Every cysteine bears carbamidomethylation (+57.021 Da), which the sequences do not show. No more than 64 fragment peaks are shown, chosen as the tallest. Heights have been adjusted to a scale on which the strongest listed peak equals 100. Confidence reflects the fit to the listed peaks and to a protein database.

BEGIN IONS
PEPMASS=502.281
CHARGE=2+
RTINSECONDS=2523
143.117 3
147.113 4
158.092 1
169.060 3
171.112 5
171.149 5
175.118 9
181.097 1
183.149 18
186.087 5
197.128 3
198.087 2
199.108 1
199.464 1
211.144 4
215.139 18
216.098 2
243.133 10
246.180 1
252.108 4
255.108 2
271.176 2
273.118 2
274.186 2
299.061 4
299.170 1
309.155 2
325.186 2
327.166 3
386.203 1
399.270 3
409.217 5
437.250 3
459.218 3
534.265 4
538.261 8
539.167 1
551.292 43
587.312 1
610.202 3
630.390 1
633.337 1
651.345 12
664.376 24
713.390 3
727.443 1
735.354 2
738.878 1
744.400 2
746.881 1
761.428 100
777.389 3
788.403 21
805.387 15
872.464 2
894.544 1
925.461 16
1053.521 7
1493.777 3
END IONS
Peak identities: 158.09 is y1-NH3; 175.12 is y1; 183.15 is int. PI-CO; 211.14 is int. PI; 215.14 is a2; 243.13 is b2; 274.19 is y2; 325.19 is int. PIN; 437.25 is y3; 534.27 is y4-NH3; 551.29 is y4; 664.38 is y5; 744.40 is y6-NH3; 761.43 is y6; 872.46 is y7-H2O
Possible identities: {"LEPINYVR": 0.99}
Mods: none
Formula: C46H74N12O13
Explained intensity: 58%
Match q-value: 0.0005
Further peaks fit a co-eluting peptide: LGQSQPTQLQHHLEAYR (4+, m/z 502.26): 171.11 is b2; 299.17 is b3; 386.20 is b4; 409.22 is y3; 538.26 is y4; 651.35 is y5; 788.40 is y6; 925.46 is y7; 1053.52 is y8

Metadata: Taxon: Schistosoma mansoni. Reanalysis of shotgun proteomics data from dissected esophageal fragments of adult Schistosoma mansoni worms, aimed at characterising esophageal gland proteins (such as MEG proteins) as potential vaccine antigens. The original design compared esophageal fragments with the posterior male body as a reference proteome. Recorded for this sample: material: esophageal fragment of adult worm; time: adult, 45 days after mouse infection. Digestion protease: trypsin. Analysis was carried out on Q Exactive HF.